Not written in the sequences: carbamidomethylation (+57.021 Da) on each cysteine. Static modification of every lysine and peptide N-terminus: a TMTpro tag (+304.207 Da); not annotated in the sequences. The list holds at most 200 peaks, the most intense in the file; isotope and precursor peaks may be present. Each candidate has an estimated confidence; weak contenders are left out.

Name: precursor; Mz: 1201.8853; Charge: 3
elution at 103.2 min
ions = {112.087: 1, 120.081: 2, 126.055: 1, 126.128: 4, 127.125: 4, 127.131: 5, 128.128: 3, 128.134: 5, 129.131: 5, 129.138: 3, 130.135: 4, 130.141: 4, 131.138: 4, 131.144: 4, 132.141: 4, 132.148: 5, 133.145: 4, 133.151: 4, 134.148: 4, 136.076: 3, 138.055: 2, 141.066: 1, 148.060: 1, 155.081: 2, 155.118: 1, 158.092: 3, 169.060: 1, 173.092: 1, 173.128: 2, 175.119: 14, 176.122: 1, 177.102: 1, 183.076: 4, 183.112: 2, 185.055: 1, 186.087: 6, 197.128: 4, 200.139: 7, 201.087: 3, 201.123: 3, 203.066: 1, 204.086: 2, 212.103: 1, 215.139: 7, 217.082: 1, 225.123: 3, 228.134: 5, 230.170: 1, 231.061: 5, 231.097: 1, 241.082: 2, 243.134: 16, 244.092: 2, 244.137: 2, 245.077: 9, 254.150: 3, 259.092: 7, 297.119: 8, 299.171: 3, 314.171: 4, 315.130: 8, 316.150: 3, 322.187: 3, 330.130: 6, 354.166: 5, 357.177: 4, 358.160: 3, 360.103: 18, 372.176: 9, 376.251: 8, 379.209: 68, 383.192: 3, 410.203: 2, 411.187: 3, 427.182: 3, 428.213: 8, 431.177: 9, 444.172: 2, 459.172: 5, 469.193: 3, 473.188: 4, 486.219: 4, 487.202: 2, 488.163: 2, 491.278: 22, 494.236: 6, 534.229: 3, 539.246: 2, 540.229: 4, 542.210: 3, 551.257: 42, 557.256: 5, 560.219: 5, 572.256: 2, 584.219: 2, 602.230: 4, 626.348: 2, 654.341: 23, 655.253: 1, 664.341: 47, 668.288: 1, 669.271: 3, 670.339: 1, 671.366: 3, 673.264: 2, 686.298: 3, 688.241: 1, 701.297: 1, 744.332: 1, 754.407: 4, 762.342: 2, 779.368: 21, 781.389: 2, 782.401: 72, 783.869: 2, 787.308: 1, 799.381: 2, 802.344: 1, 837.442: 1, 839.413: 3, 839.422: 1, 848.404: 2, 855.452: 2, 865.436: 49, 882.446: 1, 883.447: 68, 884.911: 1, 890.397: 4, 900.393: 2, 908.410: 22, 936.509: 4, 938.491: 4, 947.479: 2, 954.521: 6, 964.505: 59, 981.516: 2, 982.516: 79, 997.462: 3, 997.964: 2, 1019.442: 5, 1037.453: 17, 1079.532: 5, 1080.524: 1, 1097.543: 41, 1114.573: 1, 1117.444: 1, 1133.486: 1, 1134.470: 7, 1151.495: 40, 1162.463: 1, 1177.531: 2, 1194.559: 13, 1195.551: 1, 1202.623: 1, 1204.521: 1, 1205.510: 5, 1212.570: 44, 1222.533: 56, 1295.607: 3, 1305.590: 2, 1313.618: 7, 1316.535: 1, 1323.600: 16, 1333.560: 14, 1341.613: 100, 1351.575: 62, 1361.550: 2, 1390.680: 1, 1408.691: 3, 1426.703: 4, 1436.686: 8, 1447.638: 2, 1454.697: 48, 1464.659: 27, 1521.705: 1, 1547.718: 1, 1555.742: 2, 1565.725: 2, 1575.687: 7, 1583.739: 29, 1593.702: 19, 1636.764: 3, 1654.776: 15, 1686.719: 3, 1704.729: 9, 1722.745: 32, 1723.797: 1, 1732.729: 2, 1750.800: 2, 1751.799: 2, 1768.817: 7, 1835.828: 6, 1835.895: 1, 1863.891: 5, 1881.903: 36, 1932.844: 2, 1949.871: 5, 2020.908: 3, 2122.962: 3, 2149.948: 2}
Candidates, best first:
1. ADYQTVDDEIEANIEEIEANEEDIGDGFR | 99%
Modifications: only the fixed ones; Chemical formula: C146[13C]7H232N36[15N]2O62; Monoisotopic mass: 3602.6345 Da; Mass error: -0.1 ppm; Intensity explained: 92%; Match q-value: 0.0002; Protein match: Calpain-2 catalytic subunit (Capn2, Q07009); Residues: 507-535; Organism: Rattus norvegicus; Measured neutral mass: 3602.634 Da
Peak annotations:
* 112.087 = imm. R-NH3
* 120.081 = imm. F
* 126.128 = tag reporter
* 127.125 = tag reporter
* 127.131 = tag reporter
* 128.128 = tag reporter
* 128.134 = tag reporter
* 129.131 = tag reporter
* 129.138 = tag reporter
* 130.135 = tag reporter
* 130.141 = tag reporter
* 131.138 = tag reporter
* 131.144 = tag reporter
* 132.141 = tag reporter
* 132.148 = tag reporter
* 133.145 = tag reporter
* 133.151 = tag reporter
* 134.148 = tag reporter
* 136.076 = imm. Y
* 158.092 = y1-NH3
* 173.092 = internal EA-CO
* 173.128 = internal TV-CO
* 175.119 = y1
* 176.122 = y1 M+1
* 183.076 = internal EA-H2O
* 183.112 = internal TV-H2O
* 186.087 = internal AN
* 200.139 = internal NI-CO
* 201.087 = internal EA
* 201.123 = internal TV
* 203.066 = internal DD-CO
* 215.139 = internal EI-CO
* 217.082 = internal DE-CO
* 225.123 = internal EI-H2O
* 228.134 = internal NI
* 231.061 = internal DD
* 231.097 = internal EE-CO
* 241.082 = internal EE-H2O
* 243.134 = internal EI
* 244.092 = internal NE
* 244.137 = internal EI M+1
* 245.077 = internal DE
* 259.092 = internal EE
* 297.119 = internal EAN-H2O
* 299.171 = internal ANI
* 314.171 = internal IEA
* 315.130 = internal EAN
* 316.150 = internal TVD
* 322.187 = y2
* 330.130 = internal VDD
* 354.166 = internal EIE-H2O
* 357.177 = internal NIE
* 358.160 = internal DEI
* 360.103 = internal DDE
* 372.176 = internal EIE
* 376.251 = b1
* 379.209 = y3
* 428.213 = internal IEAN
* 431.177 = internal TVDD
* 444.172 = internal EANE
* 459.172 = internal VDDE
* 473.188 = internal DDEI
* 486.219 = internal NIEE
* 487.202 = internal DEIE
* 488.163 = internal NEED
* 491.278 = b2
* 494.236 = y4
* 534.229 = y5-NH3
* 551.257 = y5
* 626.348 = a3
* 654.341 = b3
* 664.341 = y6
* 754.407 = a4
* 762.342 = y7-NH3
* 779.368 = y7
* 782.401 = b4
* 855.452 = a5
* 865.436 = b5-H2O
* 883.447 = b5
* 890.397 = y8-H2O
* 908.410 = y8
* 954.521 = a6
* 964.505 = b6-H2O
* 982.516 = b6
* 1019.442 = y9-H2O
* 1037.453 = y9
* 1079.532 = b7-H2O
* 1097.543 = b7
* 1133.486 = y10-H2O
* 1134.470 = y10-NH3
* 1151.495 = y10
* 1194.559 = b8-H2O
* 1204.521 = y11-H2O
* 1205.510 = y11-NH3
* 1212.570 = b8
* 1222.533 = y11
* 1313.618 = a9
* 1323.600 = b9-H2O
* 1333.560 = y12-H2O
* 1341.613 = b9
* 1351.575 = y12
* 1426.703 = a10
* 1436.686 = b10-H2O
* 1447.638 = y13-NH3
* 1454.697 = b10
* 1464.659 = y13
* 1555.742 = a11
* 1565.725 = b11-H2O
* 1575.687 = y14-H2O
* 1583.739 = b11
* 1593.702 = y14
* 1636.764 = b12-H2O
* 1654.776 = b12
* 1704.729 = y15-H2O
* 1722.745 = y15
* 1750.800 = b13-H2O
* 1751.799 = b13-H2O M+1
* 1768.817 = b13
* 1835.828 = y16
* 1863.891 = b14-H2O
* 1881.903 = b14
* 1932.844 = y17-NH3
* 1949.871 = y17
* 2020.908 = y18
* 2122.962 = b16-NH3
* 2149.948 = y19

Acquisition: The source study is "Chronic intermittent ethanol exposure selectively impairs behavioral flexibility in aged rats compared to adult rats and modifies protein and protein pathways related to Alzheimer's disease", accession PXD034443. The specimen is from Rattus norvegicus. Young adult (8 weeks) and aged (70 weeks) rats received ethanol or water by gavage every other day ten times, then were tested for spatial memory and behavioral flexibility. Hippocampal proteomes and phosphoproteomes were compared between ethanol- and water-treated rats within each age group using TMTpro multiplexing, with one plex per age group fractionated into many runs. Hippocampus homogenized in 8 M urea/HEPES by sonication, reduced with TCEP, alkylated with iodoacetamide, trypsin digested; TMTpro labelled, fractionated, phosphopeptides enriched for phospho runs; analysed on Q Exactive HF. Sample conditions: material: hippocampus; time: young adult (8 weeks old at start); tmt mix: ethanol gavage and water gavage rats; fraction: 21. Proteolysis: trypsin. Acquired on Q Exactive HF.